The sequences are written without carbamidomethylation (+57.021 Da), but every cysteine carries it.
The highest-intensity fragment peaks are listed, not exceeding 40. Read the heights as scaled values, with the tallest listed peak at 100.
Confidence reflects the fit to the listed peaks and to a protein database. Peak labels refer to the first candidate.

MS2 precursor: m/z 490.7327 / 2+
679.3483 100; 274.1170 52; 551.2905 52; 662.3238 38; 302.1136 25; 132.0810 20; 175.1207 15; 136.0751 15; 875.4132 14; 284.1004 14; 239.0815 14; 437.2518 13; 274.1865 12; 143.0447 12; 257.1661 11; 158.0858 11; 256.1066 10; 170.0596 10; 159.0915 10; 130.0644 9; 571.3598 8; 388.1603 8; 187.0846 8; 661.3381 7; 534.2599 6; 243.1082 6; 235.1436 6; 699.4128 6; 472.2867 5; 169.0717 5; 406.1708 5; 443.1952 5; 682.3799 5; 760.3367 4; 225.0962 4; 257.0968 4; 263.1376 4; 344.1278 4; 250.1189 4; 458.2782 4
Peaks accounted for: 175.1207 -> y1 +R, 274.1865 -> y2 +V, 437.2518 -> y3 +Y, 551.2905 -> y4 +N, 679.3483 -> y5 +Q, 302.1136 -> b2 +DW, 534.2599 -> y4-17, 662.3238 -> y5-17, 284.1004 -> b2-18, 274.1170 -> a2, 235.1436 -> int(YV-28), 243.1082 -> int(QN), 263.1376 -> int(YV), 406.1708 -> int(QNY), 136.0751 -> imm Y, 159.0915 -> imm W
Proposed sequence: DWQNYVR (confidence 0.99)
Elemental formula: C44H61N13O13
Mass error: -0.3 ppm
Share of listed intensity explained: 66%
Bond coverage: 5 of 6
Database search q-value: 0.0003
Observed mass: 979.451 Da
Order taken from the database: D1-W2

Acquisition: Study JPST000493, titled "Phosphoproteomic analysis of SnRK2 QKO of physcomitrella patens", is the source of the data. Recorded for this sample: organism: Physcomitrella patens. For digestion, trypsin was used. The measurements were made on TripleTOF 5600.